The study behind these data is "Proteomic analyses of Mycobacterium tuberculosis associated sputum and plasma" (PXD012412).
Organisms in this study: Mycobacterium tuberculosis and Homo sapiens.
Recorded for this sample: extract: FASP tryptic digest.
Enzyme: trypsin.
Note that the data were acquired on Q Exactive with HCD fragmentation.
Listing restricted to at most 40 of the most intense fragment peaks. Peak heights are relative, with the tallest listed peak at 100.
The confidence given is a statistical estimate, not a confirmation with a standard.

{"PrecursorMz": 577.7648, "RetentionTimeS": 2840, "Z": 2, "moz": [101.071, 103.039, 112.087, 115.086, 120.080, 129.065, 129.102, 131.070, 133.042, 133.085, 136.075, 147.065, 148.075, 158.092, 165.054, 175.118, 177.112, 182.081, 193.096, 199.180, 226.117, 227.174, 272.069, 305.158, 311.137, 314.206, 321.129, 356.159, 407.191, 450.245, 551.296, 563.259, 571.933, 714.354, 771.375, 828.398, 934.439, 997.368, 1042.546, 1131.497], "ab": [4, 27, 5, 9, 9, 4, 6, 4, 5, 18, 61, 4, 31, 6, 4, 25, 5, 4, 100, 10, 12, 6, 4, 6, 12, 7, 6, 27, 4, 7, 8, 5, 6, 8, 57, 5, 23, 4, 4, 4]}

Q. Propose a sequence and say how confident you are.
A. {"(cam)-YYGYTGAFR": "highly likely"}

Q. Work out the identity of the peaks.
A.
mz,ion
175.118,y(1)+ +R
450.245,y(4)+ +GAF
551.296,y(5)+ +T
714.354,y(6)+ +Y
771.375,y(7)+ +G
934.439,y(8)+ +Y
158.092,y(1)-NH3+
305.158,y(2)-NH3+
193.096,a(1)+
356.159,a(2)+
101.071,internal GA-CO
129.065,internal GA
112.087,imm. R-NH3
120.080,imm. F
136.075,imm. Y

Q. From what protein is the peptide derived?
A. Lactotransferrin (LTF, P02788, Homo sapiens), residues 544 to 552; the same sequence is also encoded elsewhere (other genes: 2).

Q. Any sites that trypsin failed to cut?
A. No site was missed.

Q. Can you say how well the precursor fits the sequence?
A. Theoretical m/z 577.7669; mass error -3.6 ppm.

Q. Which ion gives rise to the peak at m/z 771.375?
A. At m/z 771.375: y(7)+, corresponding to the last 7 residues (GYTGAFR), charge 1+.